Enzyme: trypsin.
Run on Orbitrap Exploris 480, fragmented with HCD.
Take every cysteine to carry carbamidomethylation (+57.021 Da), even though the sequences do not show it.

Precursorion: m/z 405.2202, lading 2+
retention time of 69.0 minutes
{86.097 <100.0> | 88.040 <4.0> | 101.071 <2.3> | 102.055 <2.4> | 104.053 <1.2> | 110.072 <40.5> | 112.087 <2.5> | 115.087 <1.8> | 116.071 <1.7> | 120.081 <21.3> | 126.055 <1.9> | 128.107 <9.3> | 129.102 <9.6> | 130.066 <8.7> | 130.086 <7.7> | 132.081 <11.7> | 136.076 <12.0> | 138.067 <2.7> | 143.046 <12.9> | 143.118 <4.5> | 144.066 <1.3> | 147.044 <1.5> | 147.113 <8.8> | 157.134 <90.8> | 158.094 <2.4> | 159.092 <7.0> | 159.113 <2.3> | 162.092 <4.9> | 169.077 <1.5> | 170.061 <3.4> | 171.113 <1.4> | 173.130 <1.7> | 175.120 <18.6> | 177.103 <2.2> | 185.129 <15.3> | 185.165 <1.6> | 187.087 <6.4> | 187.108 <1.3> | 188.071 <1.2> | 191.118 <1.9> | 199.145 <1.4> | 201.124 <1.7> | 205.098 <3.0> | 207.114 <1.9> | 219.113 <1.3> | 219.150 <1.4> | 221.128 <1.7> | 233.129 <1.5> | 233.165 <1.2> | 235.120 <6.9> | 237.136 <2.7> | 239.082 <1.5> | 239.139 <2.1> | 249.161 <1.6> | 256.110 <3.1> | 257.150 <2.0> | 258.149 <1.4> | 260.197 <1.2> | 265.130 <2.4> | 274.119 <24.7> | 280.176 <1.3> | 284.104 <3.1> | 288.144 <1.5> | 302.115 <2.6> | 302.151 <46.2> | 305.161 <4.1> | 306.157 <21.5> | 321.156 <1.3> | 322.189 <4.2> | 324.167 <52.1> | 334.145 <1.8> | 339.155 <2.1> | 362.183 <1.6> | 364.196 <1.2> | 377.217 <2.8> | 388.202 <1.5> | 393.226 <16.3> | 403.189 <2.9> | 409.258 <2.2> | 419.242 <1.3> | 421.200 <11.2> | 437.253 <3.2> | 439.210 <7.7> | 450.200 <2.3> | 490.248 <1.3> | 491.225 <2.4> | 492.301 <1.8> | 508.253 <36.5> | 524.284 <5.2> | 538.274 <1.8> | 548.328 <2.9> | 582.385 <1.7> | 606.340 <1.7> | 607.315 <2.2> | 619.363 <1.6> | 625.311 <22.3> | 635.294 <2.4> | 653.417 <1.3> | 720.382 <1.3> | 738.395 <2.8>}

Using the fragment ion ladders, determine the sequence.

The precursor's neutral mass is 808.426 Da, given m/z 405.2202 and charge 2+.

y series, C-terminal residue first, counted from water plus a proton (19.018):
y1 205.098: +186.080 = W
y2 302.151: +97.053 = P
y3 439.210: +137.059 = H
y4 538.274: +99.064 = V
y5 625.311: +87.037 = S
y6 738.395: +113.084 = L/I
MH+ exceeds the last y ion by 71.04, corresponding to A

ALSVHPW is the matched peptide, and its calculated mass is 808.423 Da. The ladders do not distinguish L from I.

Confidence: almost certain, 99%
Peaks accounted for: [(86.097, "L/I immonium"), (110.072, "H immonium"), (157.134, "a(2)"), (159.092, "W immonium"), (159.113, "internal SV-CO"), (173.130, "internal LS-CO"), (185.129, "b(2)"), (187.087, "y(1)-H2O"), (187.108, "internal SV"), (201.124, "internal LS"), (205.098, "y(1)"), (235.120, "internal HP"), (237.136, "internal VH"), (302.151, "y(2)"), (306.157, "internal SVH-H2O"), (324.167, "internal SVH"), (421.200, "y(3)-H2O"), (437.253, "internal LSVH"), (439.210, "y(3)"), (538.274, "y(4)"), (625.311, "y(5)"), (720.382, "y(6)-H2O"), (738.395, "y(6)")]